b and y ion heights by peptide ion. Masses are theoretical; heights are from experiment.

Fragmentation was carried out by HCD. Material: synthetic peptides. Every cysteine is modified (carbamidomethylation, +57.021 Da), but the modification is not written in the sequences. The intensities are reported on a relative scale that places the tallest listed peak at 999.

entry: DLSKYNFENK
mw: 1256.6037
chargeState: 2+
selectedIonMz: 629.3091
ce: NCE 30
m_z: [147.113,229.118,261.156,316.150,390.198,471.738,515.254,537.267,571.796,607.309,721.352,868.420,942.468,997.463,1029.500,1111.505]
ab: [210,500,609,100,260,150,789,589,160,10,80,90,370,70,999,20]
ann: ["y1","b2","y2","b3","y3","y7 2+","y8 2+","y4","y9 2+","b5","b6","b7","y7","b8","y8","b9"]

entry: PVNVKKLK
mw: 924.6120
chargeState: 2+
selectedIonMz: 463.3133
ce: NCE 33
m_z: [147.113,197.128,260.197,311.171,333.719,365.253,388.292,390.261,410.240,414.787,516.387,538.335,615.455,666.430,729.498,779.514,828.567]
ab: [638,472,222,500,55,111,333,55,166,194,333,83,194,83,999,83,500]
ann: ["y1","b2","y2","b3","b6 2+","y6 2+","y3","b7 2+","b4","y7 2+","y4","b5","y5","b6","y6","b7","y7"]

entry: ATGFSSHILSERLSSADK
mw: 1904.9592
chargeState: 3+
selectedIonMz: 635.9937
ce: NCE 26
m_z: [147.113,173.092,553.296,609.838,678.367,721.884,765.400,838.934,867.444,880.434,917.968]
ab: [43,174,43,43,87,174,521,130,999,174,87]
ann: ["y1","b2","y10 2+","y11 2+","y12 2+","y13 2+","y14 2+","y15 2+","y16 2+","b17 2+","y17 2+"]

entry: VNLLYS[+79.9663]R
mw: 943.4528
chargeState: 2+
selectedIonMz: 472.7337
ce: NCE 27
m_z: [175.119,214.119,327.203,342.117,366.178,440.287,505.181,618.265,731.349,845.392]
ab: [50,999,320,50,20,20,110,290,390,230]
ann: ["y1","b2","b3","y2","y5 2+","b4","y3","y4","y5","y6"]

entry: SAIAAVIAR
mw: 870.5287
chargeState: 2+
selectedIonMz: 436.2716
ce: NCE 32
m_z: [159.076,175.119,246.156,272.160,343.198,359.240,414.235,458.309,529.346,600.383,713.467]
ab: [160,120,40,140,30,110,10,190,549,999,240]
ann: ["b2","y1","y2","b3","b4","y3","b5","y4","y5","y6","y7"]

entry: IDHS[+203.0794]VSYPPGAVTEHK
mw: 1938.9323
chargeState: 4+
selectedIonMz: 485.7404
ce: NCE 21
m_z: [147.113,366.177,419.725,468.251,514.262,549.783,593.299,613.330,642.833,741.389,838.442,935.495]
ab: [10,20,40,999,60,40,40,50,40,90,390,60]
ann: ["y1","b3","y8 2+","y9 2+","y4","y10 2+","y11 2+","y5","y12 2+","y7","y8","y9"]

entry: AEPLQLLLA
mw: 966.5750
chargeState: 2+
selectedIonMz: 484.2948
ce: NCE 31
m_z: [201.087,203.139,298.140,316.223,411.224,429.307,539.282,652.366,765.451,767.503]
ab: [619,999,90,40,80,30,360,969,330,40]
ann: ["b2","y2","b3","y3","b4","y4","b5","b6","b7","y7"]

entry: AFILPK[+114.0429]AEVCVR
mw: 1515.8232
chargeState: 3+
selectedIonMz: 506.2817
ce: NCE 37
m_z: [175.119,219.113,274.187,332.197,434.218,488.256,533.286,536.782,593.324,662.329,733.366,975.504,1072.557]
ab: [100,320,30,90,120,70,180,999,50,190,519,170,170]
ann: ["y1","b2","y2","b3","y3","y7 2+","y4","y8 2+","y9 2+","y5","y6","y7","y8"]

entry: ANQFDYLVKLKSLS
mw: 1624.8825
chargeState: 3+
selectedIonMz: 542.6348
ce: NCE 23
m_z: [106.050,186.087,306.166,314.146,338.224,387.758,434.261,444.300,461.214,525.832,547.345,576.241,583.345,656.879,675.440,720.909,774.508,777.930]
ab: [34,517,11,168,56,45,22,67,22,202,45,22,561,999,34,988,22,67]
ann: ["y1","b2","y3","b3","y6 2+","y7 2+","y4","y8 2+","b4","y9 2+","y5","b5","y10 2+","y11 2+","y6","y12 2+","y7","y13 2+"]